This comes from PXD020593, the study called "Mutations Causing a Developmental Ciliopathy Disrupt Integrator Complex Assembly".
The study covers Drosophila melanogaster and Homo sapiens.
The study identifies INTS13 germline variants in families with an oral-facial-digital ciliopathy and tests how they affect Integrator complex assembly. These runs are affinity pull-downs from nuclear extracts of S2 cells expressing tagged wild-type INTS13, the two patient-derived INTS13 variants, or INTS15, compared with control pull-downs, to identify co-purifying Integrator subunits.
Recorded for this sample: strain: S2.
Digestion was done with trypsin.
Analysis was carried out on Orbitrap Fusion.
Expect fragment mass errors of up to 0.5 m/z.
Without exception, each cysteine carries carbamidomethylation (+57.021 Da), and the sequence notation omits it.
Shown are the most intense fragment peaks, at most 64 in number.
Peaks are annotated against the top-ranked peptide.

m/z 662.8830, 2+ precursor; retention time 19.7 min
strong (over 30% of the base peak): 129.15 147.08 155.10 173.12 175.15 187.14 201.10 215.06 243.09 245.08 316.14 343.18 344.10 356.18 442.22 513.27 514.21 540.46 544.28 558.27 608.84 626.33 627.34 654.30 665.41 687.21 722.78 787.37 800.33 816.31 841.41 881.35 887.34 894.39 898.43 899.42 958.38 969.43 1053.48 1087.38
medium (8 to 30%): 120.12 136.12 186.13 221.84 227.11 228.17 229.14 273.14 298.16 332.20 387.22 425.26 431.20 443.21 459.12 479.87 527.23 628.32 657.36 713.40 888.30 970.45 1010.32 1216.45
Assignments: y9 at 898.43; b9 at 894.39; y10 at 969.43; y9 M+1 at 899.42; y5 at 544.28; y8 at 841.41; y1 at 147.08; b3 at 356.18; y6 at 657.36; b2 at 228.17; y4 at 431.20; y5-NH3 at 527.23; y3 at 332.20; y10 M+1 at 970.45
Leading candidate: INQAGPSLLVNAK (confidence 99%)
PTMs: none | Theoretical neutral mass: 1323.7510 Da | Mass error: +0.3 ppm | Share of listed intensity explained: 20% | Cleavages seen: 9 of 12 | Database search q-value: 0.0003 | Precursor neutral mass: 1323.751 Da | Residues whose order the peaks leave open: I1-N2, P6-S7, N11-A12